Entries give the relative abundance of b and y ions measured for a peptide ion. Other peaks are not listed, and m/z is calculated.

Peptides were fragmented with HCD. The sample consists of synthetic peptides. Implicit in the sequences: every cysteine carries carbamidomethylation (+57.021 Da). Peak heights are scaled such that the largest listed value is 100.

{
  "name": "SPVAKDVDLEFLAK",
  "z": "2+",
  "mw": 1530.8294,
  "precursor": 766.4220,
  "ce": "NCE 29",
  "mz": [1049.551, 218.150, 835.456, 147.113, 478.302, 934.524, 1054.542, 720.429, 1201.610, 331.234, 598.320, 284.160, 355.198, 1385.731, 607.345, 185.092, 812.415, 693.369, 1314.694, 527.774, 483.293, 697.388, 925.499],
  "intensity": [100, 80, 73, 65, 63, 59, 54, 52, 51, 42, 31, 29, 29, 27, 26, 24, 22, 21, 19, 16, 9, 9, 7],
  "label": ["y9", "y2", "y7", "y1", "y4", "y8", "b10", "y6", "b11", "y3", "b6", "b3", "b4", "b13", "y5", "b2", "b8", "b13^2+", "b12", "b10^2+", "b5", "b7", "b9"]
}

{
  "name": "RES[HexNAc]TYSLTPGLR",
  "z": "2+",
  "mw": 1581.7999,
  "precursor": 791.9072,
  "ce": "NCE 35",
  "mz": [175.119, 1141.537, 442.277, 1426.706, 1408.695, 906.504, 1040.490, 1295.611, 286.151, 543.325, 1007.552, 1297.663, 743.441, 927.405, 656.409, 288.203, 840.373, 649.335],
  "intensity": [100, 54, 46, 27, 19, 17, 17, 17, 12, 11, 11, 10, 9, 9, 5, 4, 4, 3],
  "label": ["y1", "b8", "y4", "y11", "b11", "y8", "b7", "b10", "b2", "y5", "y9", "y10", "y7", "b6", "y6", "y2", "b5", "y10^2+"]
}

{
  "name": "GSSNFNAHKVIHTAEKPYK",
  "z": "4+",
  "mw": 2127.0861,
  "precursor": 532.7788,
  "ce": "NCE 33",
  "mz": [662.018, 633.008, 407.229, 836.451, 594.993, 147.113, 145.061, 818.452, 735.404, 725.912, 487.259, 657.382, 418.729, 545.970, 891.986, 664.366, 761.430, 973.510, 535.324, 507.956, 593.335, 310.176, 543.801, 484.277, 1185.663, 1086.594],
  "intensity": [100, 84, 81, 78, 73, 69, 57, 55, 49, 43, 36, 32, 30, 30, 29, 26, 25, 23, 21, 18, 17, 10, 10, 9, 9, 8],
  "label": ["y17^3+", "y16^3+", "y3", "y7", "y15^3+", "y1", "b2", "y14^2+", "y6", "y12^2+", "y8^2+", "y11^2+", "y7^2+", "y14^3+", "y15^2+", "y5", "y13^2+", "y8", "y4", "y13^3+", "y10^2+", "y2", "y9^2+", "y12^3+", "y10", "y9"]
}

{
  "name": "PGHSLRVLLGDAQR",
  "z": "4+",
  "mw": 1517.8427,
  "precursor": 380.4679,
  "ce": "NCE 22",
  "mz": [430.759, 374.215, 573.325, 546.263, 303.178, 515.811, 487.301, 489.242, 287.508, 382.552, 175.119, 325.203, 187.611, 245.124, 344.210, 324.682, 273.635, 249.814, 292.140, 474.604, 608.844, 747.426, 860.510, 330.177, 380.900, 659.347],
  "intensity": [100, 61, 36, 33, 30, 27, 18, 18, 16, 13, 8, 8, 7, 6, 6, 5, 3, 2, 2, 2, 2, 2, 2, 1, 1, 1],
  "label": ["b8^2+", "y3", "b11^2+", "y5", "y2", "b10^2+", "b9^2+", "y4", "b8^3+", "b11^3+", "y1", "b9^3+", "y3^2+", "y4^2+", "b10^3+", "b6^2+", "y5^2+", "b7^3+", "b3", "y13^3+", "b12^2+", "b7", "b8", "y6^2+", "y10^3+", "y6"]
}

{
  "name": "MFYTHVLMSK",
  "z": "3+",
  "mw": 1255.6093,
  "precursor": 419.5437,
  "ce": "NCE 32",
  "mz": [357.702, 478.269, 234.145, 147.113, 577.338, 815.444, 408.226, 714.397, 365.185, 563.292, 279.116, 978.508, 892.439],
  "intensity": [100, 99, 98, 91, 78, 64, 63, 57, 54, 22, 13, 13, 3],
  "label": ["y6^2+", "y4", "y2", "y1", "y5", "y7", "y7^2+", "y6", "y3", "y9^2+", "b2", "y8", "b7"]
}

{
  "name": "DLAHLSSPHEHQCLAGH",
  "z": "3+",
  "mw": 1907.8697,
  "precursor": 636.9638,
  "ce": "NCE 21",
  "mz": [156.077, 736.839, 877.407, 680.297, 848.897, 550.298, 805.368, 437.214, 479.741, 593.265, 476.209, 822.368, 213.098, 300.155, 544.262],
  "intensity": [100, 61, 61, 59, 50, 33, 32, 17, 17, 17, 15, 15, 14, 14, 14],
  "label": ["y1", "y13^2+", "b16^2+", "y12^2+", "b15^2+", "b5", "y14^2+", "b4", "b9^2+", "y10^2+", "y8^2+", "y7", "y2", "b3", "b10^2+"]
}

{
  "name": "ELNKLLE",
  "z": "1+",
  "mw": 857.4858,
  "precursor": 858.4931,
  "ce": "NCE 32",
  "mz": [598.356, 711.440, 485.272, 502.324, 357.177, 616.366],
  "intensity": [100, 48, 32, 25, 23, 14],
  "label": ["b5", "b6", "b4", "y4", "b3", "y5"]
}

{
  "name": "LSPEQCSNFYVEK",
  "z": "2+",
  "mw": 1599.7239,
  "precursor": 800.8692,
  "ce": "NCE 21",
  "mz": [700.811, 744.327, 201.123, 276.155, 1046.461, 1174.520, 1400.615, 375.224, 538.287, 886.430],
  "intensity": [100, 6, 2, 2, 2, 2, 2, 1, 1, 1],
  "label": ["y11^2+", "y12^2+", "b2", "y2", "y8", "y9", "y11", "y3", "y4", "y7"]
}

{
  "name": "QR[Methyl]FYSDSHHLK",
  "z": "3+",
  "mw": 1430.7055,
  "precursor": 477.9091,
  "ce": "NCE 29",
  "mz": [811.373, 311.177, 586.765, 1035.464, 446.251, 397.256, 147.113, 643.307, 736.374, 260.197, 823.406, 609.314, 267.661, 412.206, 534.315, 898.405, 368.690, 518.236, 696.346, 299.183, 406.190, 223.629],
  "intensity": [100, 92, 82, 61, 59, 47, 45, 43, 33, 31, 31, 30, 27, 23, 23, 22, 21, 16, 7, 6, 6, 5],
  "label": ["b6", "y5^2+", "b9^2+", "b8", "b3", "y3", "y1", "b10^2+", "y6", "y2", "y7", "b4", "y4^2+", "y7^2+", "y4", "b7", "y6^2+", "b8^2+", "b5", "b2", "b6^2+", "b3^2+"]
}

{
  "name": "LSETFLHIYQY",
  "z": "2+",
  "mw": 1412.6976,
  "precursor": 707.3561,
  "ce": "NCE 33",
  "mz": [828.425, 182.081, 201.123, 941.509, 723.346, 1104.572, 1300.621, 310.140, 1084.546, 836.430, 1213.589, 578.282, 691.366, 983.499, 1232.631, 431.214, 330.166, 414.716, 473.203, 492.253, 552.790, 586.287],
  "intensity": [100, 65, 59, 47, 38, 31, 25, 21, 18, 16, 14, 12, 12, 10, 9, 8, 6, 6, 6, 2, 2, 2],
  "label": ["b7", "y1", "b2", "b8", "y5", "b9", "y10", "y2", "y8", "y6", "y9", "b5", "b6", "y7", "b10", "b4", "b3", "b7^2+", "y3", "y7^2+", "b9^2+", "y4"]
}